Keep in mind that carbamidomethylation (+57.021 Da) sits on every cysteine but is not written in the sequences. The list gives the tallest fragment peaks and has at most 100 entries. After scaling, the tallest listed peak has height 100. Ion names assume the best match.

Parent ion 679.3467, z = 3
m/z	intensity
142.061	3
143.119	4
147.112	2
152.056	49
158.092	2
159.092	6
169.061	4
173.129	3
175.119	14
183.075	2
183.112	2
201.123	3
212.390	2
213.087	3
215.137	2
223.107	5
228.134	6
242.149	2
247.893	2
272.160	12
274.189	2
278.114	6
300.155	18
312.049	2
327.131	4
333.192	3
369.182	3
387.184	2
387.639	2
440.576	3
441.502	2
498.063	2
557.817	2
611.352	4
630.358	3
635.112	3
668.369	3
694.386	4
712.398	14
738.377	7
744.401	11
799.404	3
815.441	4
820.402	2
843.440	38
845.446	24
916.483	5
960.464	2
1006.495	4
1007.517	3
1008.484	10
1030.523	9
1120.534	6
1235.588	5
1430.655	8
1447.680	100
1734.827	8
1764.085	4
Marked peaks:
843.440 → b7
845.446 → y7
175.119 → y1
712.398 → b6
744.401 → y6
1030.523 → y9
1120.534 → b9
916.483 → y8
815.441 → a7
694.386 → b6-H2O
611.352 → b5
1006.495 → b8
630.358 → y5
274.189 → y2
158.092 → y1-NH3
Peptide: [Delta:H(2)C(2)]-TRIVDTMYNATNNELVR
Assignment confidence: more likely than not
Competing matches: -
Measured neutral mass: 2035.018 Da

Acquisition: Source organism: Caenorhabditis elegans. Experimental condition: material: whole worm lysate, RNA bait pulldown; time: gravid adult; medium: NGM plates with E. coli HB101. Protein digestion was performed with trypsin. Tandem mass spectra were obtained on Q Exactive. The software merged each recognised isotope cluster into one peak at charge 1.